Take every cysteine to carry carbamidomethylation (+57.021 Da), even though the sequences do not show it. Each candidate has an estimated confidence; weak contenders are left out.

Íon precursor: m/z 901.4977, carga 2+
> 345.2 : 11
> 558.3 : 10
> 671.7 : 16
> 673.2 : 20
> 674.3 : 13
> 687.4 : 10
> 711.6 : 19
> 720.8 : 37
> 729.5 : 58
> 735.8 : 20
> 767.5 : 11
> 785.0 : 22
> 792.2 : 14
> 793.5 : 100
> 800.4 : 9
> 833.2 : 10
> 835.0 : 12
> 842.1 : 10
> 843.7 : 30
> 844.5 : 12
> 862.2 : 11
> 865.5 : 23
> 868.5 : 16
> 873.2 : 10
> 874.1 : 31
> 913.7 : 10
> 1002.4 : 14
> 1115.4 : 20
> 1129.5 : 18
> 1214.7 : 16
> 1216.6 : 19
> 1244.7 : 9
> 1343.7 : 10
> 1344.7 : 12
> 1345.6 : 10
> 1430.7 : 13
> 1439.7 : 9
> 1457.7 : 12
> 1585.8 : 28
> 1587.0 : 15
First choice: DKKSVDEAELTKLKPT
Probability correct: 99%
Molecular formula: C78H136N20O28
Explained intensity: 61%
Precursor neutral mass: 1800.981 Da
Order taken from the database: E7-E9
Identified fragments: 345.2 y3, 558.3 b5, 673.2 b6, 687.4 y6, 729.5 b13++, 793.5 b14++, 800.4 y7, 835.0 y15-H2O++, 842.1 b15++, 843.7 y15++, 1002.4 b9, 1115.4 b10, 1129.5 y10, 1216.6 b11, 1244.7 y11, 1343.7 y12, 1344.7 b12, 1345.6 b12 isotope, 1430.7 y13, 1439.7 b13-H2O, 1457.7 b13, 1585.8 b14, 1587.0 b14 isotope

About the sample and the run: Sample origin: Schizosaccharomyces pombe OY26. Recorded for this sample: strain: oy26; material: whole cell lysate; extract: in-gel digest with AspN. Digestion: Asp-N. Peptides were fragmented with CID and the spectra were recorded on LTQ Orbitrap Elite. Low-resolution MS/MS; allow 0.5 m/z on fragment masses.